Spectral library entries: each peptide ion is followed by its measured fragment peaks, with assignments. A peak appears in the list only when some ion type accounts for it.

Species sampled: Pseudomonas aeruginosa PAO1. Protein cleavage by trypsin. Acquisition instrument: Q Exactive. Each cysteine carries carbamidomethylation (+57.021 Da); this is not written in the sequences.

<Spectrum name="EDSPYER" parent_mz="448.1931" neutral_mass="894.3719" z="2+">
<moz>70.066 84.045 102.055 136.075 157.097 175.119 185.092 217.082 227.066 245.077 282.642 287.135 304.162 314.099 317.154 326.159 467.225 564.278 651.311</moz>
<height>4766 1167 1659 350 668 3816 479 959 2388 1166 10000 936 2532 699 521 1309 4651 5371 1876</height>
<ann>"P immonium" "E-H2O immonium" "a1" "Y immonium" "int(SP-CO)" "y1" "int(SP)" "a2" "b2-H2O" "b2" "y4++" "y2-NH3" "y2" "b3-H2O" "y5-H2O++" "y5++" "y3" "y4" "y5"</ann>
</Spectrum>
Assignment confidence: 0.99

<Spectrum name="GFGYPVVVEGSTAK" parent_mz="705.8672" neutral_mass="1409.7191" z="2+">
<moz>120.081 129.102 136.076 147.113 169.133 177.102 197.128 205.097 218.150 262.118 296.196 319.197 395.266 397.186 406.230 425.183 463.251 493.779 524.309 574.288 575.307 592.294 691.362 696.862 790.431 889.494 986.551 1149.624 1206.637</moz>
<height>1179 546 4336 308 1211 2649 1306 2595 152 4724 953 194 403 2561 273 275 1288 1731 309 174 177 1154 1901 160 2386 868 10000 169 782</height>
<ann>"F immonium" "y1-H2O" "Y immonium" "y1" "int(PV-CO)" "a2" "int(PV)" "b2" "y2" "b3" "int(PVV)" "y3" "int(PVVV)" "a4" "y4" "b4" "y5" "y10++" "int(PVVVE)" "y6-H2O" "y11++" "y6" "y7" "precursor-H2O++" "y8" "y9" "y10" "y11" "y12"</ann>
</Spectrum>
Assignment confidence: 0.99